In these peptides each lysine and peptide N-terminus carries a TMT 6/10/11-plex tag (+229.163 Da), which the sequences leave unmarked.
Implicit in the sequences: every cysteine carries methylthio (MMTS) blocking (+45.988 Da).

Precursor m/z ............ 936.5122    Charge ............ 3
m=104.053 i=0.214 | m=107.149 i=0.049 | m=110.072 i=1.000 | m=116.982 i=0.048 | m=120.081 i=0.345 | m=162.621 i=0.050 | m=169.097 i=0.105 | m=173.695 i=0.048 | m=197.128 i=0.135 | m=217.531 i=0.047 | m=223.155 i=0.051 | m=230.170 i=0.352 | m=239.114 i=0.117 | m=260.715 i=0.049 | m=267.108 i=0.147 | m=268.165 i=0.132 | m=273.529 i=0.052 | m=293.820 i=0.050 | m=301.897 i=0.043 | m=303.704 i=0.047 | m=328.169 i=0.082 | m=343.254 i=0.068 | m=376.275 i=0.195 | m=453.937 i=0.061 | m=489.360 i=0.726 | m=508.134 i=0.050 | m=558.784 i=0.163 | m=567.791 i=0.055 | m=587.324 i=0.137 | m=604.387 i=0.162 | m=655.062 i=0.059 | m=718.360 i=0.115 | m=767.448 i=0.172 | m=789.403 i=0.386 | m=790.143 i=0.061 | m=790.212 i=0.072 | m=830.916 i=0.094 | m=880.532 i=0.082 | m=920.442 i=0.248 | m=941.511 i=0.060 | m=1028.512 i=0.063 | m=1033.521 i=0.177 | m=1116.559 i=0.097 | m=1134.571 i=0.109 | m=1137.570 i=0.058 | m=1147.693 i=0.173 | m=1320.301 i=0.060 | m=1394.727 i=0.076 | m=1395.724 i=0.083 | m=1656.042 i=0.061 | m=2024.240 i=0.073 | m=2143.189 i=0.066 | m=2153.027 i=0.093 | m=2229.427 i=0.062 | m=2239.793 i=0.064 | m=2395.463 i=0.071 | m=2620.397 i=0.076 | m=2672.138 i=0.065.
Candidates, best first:
- IEDMAMLTFLHEPAVLYN[Deamidated]LK (prob. 0.99)
Mods: deamidation on N18
Formula: C124[13C]8H209N25[15N]2O35S2
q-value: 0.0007
Protein: Myosin-7 (MYH7, G1TW48)
Species: Oryctolagus cuniculus
Residues whose order the peaks leave open: E2-D3, F9-L10, H11-E12, P13-V15
Fragment assignments:
110.072 → Imm-H
489.360 → y2
789.403 → b5
230.170 → tag ion
120.081 → Imm-F
920.442 → b6
104.053 → Imm-M
376.275 → y1
1033.521 → b7
1147.693 → y8
767.448 → y4
604.387 → y3
267.108 → int. HE
587.324 → b3
268.165 → int. PAV
239.114 → int. HE-CO
718.360 → b4
1134.571 → b8
169.097 → int. PA
1116.559 → b8-H2O
830.916 → b12++
1395.724 → b10 iso1
880.532 → y5
1394.727 → b10
343.254 → b1

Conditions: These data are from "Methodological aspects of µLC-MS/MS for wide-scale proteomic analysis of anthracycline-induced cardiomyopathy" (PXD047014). Species: Oryctolagus cuniculus. The proteins underwent trypsin digestion. The instrument was Q Exactive, and the fragmentation method was HCD.